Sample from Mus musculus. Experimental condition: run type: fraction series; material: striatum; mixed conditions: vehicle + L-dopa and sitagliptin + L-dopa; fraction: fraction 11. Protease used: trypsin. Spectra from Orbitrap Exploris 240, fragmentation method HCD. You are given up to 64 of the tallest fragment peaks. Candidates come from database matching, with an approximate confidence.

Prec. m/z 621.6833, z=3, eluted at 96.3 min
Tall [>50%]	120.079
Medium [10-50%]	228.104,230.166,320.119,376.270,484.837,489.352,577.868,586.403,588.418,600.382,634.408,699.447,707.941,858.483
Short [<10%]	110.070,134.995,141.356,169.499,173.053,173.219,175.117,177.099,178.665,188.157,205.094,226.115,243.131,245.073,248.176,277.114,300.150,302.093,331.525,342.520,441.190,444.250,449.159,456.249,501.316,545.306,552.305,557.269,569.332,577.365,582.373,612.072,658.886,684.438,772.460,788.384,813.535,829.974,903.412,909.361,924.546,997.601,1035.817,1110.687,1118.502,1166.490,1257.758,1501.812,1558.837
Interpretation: FGDEFLGELRLPLK[TMT6plex]
Probability: 0.99
Molecular formula: C85[13C]4H140N19[15N]O23 | Calculated mass: 1862.0505 Da | Precursor error: -12.0 ppm | Intensity explained: 63% | Bond coverage: 10 of 13 | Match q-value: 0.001 | Taxon: Mus musculus | Order taken from the database: G7-E8, L9-L11
Interpreted peaks:
- 120.08: Imm-F
- 173.05: int GD
- 177.10: a2
- 205.09: b2
- 230.17: tag ion
- 243.13: int EL
- 245.07: int DE
- 277.11: int EF
- 300.15: int LGE
- 302.09: int GDE
- 320.12: b3
- 376.27: y1
- 449.16: b4
- 456.25: int GELR
- 484.84: y6++
- 489.35: y2
- 577.87: y8++
- 586.40: y3
- 634.41: y9++
- 707.94: y10++
- 772.46: y11++
- 829.97: y12++
- 858.48: y13++